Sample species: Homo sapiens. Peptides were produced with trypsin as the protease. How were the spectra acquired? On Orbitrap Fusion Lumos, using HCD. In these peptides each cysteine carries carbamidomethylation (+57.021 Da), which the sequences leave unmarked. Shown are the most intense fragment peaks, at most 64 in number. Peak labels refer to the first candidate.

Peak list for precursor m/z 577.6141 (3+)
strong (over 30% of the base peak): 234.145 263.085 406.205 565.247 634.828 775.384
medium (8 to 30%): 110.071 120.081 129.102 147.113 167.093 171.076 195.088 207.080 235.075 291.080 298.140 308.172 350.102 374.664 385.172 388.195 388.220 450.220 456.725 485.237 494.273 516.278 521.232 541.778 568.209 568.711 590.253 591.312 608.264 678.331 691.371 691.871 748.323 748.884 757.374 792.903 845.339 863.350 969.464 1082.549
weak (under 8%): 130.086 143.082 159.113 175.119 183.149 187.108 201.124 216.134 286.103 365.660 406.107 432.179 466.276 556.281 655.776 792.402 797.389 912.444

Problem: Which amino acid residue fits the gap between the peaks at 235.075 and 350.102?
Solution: The gap amounts to 115.027; the matching residue is aspartate (D) at residue mass 115.027.

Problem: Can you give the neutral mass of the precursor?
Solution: By the relation M = (m/z − 1.00728) × 3, M is 1729.820 Da.

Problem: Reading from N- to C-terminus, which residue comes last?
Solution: K (lysine).

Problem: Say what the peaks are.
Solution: 147.113 y1; 234.145 y2; 450.220 y4; 565.247 y5; 678.331 y6; 775.384 y7; 388.195 y7++; 912.444 y8; 456.725 y8++; 969.464 y9; 485.237 y9++; 1082.549 y10; 541.778 y10++; 591.312 y11++; 634.828 y12++; 691.371 y13++; 748.884 y14++; 792.402 y15++; 235.075 b2; 350.102 b3; 129.102 y1-H2O; 130.086 y1-NH3; 216.134 y2-H2O; 757.374 y7-H2O; 171.076 b2-CH4SO; 286.103 b3-CH4SO; 207.080 a2; 556.281 p-CH4SO+++; 159.113 internal SV-CO; 167.093 internal GH-CO; 187.108 internal SV; 195.088 internal GH; 201.124 internal LS; 308.172 internal IGH; 110.071 imm. H; 691.871 y13++ 13C; 792.903 y15++ 13C

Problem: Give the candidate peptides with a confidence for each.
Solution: M[Oxidation]SDLSVIGHPIDSESK - 0.99

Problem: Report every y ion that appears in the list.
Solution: y1, y2, y4, y5, y6, y7, y8, y9, y10, y11, y12, y13, y14 and y15.